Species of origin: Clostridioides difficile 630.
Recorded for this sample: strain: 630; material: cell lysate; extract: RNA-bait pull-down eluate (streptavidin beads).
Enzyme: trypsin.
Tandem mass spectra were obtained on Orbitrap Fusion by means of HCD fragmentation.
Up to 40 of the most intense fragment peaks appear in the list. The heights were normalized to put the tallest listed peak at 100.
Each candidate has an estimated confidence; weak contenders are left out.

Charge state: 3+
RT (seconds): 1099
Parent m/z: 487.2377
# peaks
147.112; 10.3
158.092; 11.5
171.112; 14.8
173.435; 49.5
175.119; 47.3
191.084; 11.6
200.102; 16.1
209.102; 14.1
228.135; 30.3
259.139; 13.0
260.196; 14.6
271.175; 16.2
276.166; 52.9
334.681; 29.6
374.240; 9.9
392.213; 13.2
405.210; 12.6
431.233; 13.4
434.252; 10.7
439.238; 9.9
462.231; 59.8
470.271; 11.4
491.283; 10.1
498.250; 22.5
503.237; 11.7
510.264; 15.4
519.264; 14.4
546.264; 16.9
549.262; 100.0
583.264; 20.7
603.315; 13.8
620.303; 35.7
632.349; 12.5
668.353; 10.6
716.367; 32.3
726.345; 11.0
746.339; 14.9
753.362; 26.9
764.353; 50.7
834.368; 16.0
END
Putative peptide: GLAHM[Oxidation]GIGSASGETR, probability 99%
Modifications: oxidation on M5 | Chemical formula: C58H98N20O22S | Calculated mass: 1458.6885 Da | Precursor error: +1.9 ppm | Explained intensity: 59% | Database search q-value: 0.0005 | Source protein: Cell division protein FtsZ (ftsZ, Q182X9) | Location: 223-237 | Precursor neutral mass: 1458.691 Da
Assignments: 158.092 [y_1-NH3] | 171.112 [b_2] | 175.119 [y_1] | 209.102 [int. AH] | 228.135 [int. GIG] | 259.139 [y_2-NH3] | 276.166 [y_2] | 405.210 [y_3] | 462.231 [y_4] | 519.264 [b_6-CH4SO] | 549.262 [y_5] | 583.264 [b_6] | 620.303 [y_6] | 632.349 [b_7-CH4SO] | 746.339 [y_8-H2O] | 753.362 [b_8] | 764.353 [y_8]